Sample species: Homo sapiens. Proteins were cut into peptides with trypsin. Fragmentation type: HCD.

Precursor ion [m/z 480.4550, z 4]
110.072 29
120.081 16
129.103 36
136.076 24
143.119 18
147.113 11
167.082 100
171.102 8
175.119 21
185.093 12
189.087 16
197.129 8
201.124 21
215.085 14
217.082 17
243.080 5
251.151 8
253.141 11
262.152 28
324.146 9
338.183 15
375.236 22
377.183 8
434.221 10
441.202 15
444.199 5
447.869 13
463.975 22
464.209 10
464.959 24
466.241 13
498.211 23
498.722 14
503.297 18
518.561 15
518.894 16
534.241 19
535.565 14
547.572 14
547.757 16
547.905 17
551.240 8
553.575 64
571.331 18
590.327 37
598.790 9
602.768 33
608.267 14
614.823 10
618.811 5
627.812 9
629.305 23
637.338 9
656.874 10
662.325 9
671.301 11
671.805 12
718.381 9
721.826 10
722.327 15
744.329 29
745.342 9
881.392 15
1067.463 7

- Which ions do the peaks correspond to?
  H immonium: 110.072
Y immonium: 136.076
y1: 175.119
b2-H2O: 243.080
y2: 338.183
y6++: 441.202
y9+++: 447.869
y3: 466.241
y7++: 534.241
y12+++: 553.575
y8++: 602.768
y4: 629.305
y9++: 671.301
y9++ isotope: 671.805
y10++: 721.826
y10++ isotope: 722.327
y5: 744.329
y6: 881.392
y7: 1067.463

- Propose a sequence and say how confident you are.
  1. EMSETHHWHDYQYR: 0.99

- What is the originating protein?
  Protein SERAC1 (SERAC1, Q96JX3), residues 154 to 167.